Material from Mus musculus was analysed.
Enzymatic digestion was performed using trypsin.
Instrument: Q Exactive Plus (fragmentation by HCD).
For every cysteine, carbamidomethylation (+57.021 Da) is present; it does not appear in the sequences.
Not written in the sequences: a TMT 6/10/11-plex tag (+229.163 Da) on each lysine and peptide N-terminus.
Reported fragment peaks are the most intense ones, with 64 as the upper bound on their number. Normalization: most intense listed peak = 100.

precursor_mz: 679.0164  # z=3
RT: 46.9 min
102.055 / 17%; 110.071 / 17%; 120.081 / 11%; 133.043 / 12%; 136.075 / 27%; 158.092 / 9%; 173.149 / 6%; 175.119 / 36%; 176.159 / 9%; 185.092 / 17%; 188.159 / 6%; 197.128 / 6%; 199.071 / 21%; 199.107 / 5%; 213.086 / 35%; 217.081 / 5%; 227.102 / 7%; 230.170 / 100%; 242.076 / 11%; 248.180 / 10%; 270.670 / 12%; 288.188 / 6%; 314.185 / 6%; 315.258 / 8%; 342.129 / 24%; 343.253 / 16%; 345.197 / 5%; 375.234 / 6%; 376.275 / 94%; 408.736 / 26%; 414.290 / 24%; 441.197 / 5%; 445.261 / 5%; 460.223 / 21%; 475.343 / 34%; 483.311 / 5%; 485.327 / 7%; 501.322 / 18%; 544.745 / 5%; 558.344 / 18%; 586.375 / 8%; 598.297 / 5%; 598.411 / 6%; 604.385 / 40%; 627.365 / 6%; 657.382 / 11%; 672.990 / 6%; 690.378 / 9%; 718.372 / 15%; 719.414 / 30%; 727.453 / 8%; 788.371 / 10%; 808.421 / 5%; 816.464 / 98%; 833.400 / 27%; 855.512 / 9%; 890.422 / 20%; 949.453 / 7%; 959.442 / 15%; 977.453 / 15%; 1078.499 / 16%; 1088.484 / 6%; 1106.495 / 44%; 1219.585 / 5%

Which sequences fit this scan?
LASGCDGSEIPDEVK
How sure: very high, 99%

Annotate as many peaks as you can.
102.055 imm. E; 133.043 imm. C(cam); 185.092 int. PD-CO; 199.071 int. SE-H2O; 213.086 int. PD; 217.081 int. SE; 230.170 intact tag; 315.258 a1; 342.129 int. PDE; 343.253 b1; 376.275 y1; 408.736 y5++; 414.290 b2; 441.197 int. PDEV; 475.343 y2; 483.311 b3-H2O; 501.322 b3; 558.344 b4; 586.375 y3-H2O; 604.385 y3; 690.378 a5; 718.372 b5; 719.414 y4; 816.464 y5; 833.400 b6; 890.422 b7; 949.453 a8; 959.442 b8-H2O; 977.453 b8; 1078.499 a9; 1088.484 b9-H2O; 1106.495 b9; 1219.585 b10

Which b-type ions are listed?
b1, b2, b3, b4, b5, b6, b7, b8, b9 and b10.

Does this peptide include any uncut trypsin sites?
No missed cleavages.

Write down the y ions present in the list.
y1, y2, y3, y4 and y5.

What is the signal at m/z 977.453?
mz=977.453; ion=b8; description=the first 8 residues (LASGCDGS), charge 1+